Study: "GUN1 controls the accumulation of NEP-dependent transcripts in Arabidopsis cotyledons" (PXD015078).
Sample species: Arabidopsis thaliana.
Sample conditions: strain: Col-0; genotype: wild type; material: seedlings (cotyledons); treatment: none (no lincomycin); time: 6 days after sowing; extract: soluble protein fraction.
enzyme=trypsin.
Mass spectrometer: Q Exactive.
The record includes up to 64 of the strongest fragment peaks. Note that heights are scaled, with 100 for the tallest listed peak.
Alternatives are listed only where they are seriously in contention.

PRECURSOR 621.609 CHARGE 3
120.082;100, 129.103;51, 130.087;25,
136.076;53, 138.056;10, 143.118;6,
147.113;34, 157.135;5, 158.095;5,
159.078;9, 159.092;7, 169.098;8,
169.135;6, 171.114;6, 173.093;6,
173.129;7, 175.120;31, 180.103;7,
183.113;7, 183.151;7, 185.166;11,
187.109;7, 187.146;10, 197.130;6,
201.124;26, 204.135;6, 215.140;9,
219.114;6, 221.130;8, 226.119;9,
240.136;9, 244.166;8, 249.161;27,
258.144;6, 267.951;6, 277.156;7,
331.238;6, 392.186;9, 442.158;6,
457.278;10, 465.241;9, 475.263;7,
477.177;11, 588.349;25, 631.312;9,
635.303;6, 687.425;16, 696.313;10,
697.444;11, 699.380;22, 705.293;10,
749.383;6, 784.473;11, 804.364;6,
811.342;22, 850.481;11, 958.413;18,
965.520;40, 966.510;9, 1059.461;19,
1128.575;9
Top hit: AM[+15.9949]GSNIDVTFDC[+57.0215]AGFNK
Estimated probability: 0.99
Alternatives: -
Modifications: oxidation on M2 and carbamidomethylation on C12; Bonds covered: 8 of 16; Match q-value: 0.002; From protein: Sorbitol dehydrogenase (SDH, Q9FJ95); Position in protein: 250-266
Ions assigned: [(120.082, "Imm-F"), (129.103, "y1-H2O"), (130.087, "y1-NH3"), (147.113, "y1"), (465.241, "y4"), (477.177, "b5"), (696.313, "y6"), (705.293, "b7"), (804.364, "b8"), (811.342, "y7"), (958.413, "y8"), (1059.461, "y9")]